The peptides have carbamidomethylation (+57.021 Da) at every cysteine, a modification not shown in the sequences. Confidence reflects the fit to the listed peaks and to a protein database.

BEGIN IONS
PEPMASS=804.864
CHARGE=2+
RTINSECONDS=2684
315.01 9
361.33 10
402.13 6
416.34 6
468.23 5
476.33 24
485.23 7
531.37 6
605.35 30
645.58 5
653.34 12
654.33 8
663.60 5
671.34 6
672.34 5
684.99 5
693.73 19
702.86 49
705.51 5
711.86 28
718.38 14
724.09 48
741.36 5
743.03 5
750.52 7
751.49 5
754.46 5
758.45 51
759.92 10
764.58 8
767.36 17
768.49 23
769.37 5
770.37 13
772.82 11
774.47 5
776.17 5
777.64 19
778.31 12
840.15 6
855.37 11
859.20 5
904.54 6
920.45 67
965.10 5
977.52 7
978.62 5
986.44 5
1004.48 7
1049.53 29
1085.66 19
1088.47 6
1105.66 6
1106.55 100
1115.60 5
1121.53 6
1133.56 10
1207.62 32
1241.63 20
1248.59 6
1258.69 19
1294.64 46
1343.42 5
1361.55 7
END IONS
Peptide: GEQSTGEN(deam)SLEDLTK - good, 95%
Modified residues: deamidation on N8
Chemical formula: C64H105N17O31
Monoisotopic mass: 1607.7162 Da
Bond coverage: 11 of 14
Neutral mass: 1607.713 Da
Order not fixed by the main ion series: G1-E2, N8-S9, T14-K15
Explained peaks: 315.01 = b3, 361.33 = y3, 402.13 = b4, 476.33 = y4, 485.23 = b5-H2O, 605.35 = y5, 671.34 = b7-H2O, 702.86 = y13-H2O²⁺, 711.86 = y13²⁺, 718.38 = y6, 767.36 = y14-H2O²⁺, 920.45 = y8, 986.44 = b10-H2O, 1004.48 = b10, 1049.53 = y9, 1088.47 = y10-H2O, 1106.55 = y10, 1115.60 = b11-H2O, 1133.56 = b11, 1207.62 = y11, 1248.59 = b12, 1294.64 = y12, 1361.55 = b13

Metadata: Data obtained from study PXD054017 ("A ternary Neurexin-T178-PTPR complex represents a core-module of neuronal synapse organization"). The study covers Mus musculus and Rattus norvegicus. Sample details: material: brain membrane fraction; treatment: affinity purification with anti-NRX3; method: Orbitrap Elite, CID top10. The peptides result from digestion with trypsin. MS/MS fragmentation: CID. Fragment masses are of low resolution, good to about 0.5 m/z.